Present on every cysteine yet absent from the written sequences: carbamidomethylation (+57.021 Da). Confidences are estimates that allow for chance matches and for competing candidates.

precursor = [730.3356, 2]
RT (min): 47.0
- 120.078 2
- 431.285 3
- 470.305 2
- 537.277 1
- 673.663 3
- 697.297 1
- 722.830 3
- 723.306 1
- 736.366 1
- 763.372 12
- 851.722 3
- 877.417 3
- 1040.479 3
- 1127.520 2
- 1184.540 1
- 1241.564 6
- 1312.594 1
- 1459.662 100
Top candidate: FAGGSYNPEFSQR (confidence 99%)
PTMs: none
Chemical formula: C65H90N18O21
Precursor error: +2.6 ppm
Intensity explained: 89%
Bond coverage: 8 of 12
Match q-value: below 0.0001
Species: Cuniculiplasma divulgatum
Stretches of unproven order: P8-E9, F10-R13
Peaks accounted for:
m/z 1459.662: precursor
m/z 763.372: y6
m/z 1241.564: y11
m/z 877.417: y7
m/z 1040.479: y8
m/z 120.078: imm(F)
m/z 1127.520: y9
m/z 1312.594: y12
m/z 697.297: b7
m/z 1184.540: y10
m/z 537.277: y4

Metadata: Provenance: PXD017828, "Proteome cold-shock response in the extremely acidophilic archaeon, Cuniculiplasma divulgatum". This one is from Cuniculiplasma divulgatum. Experimental condition: strain: S5 (JCM 30642T); material: cells; medium: modified DSMZ medium 88. The peptides result from digestion with trypsin.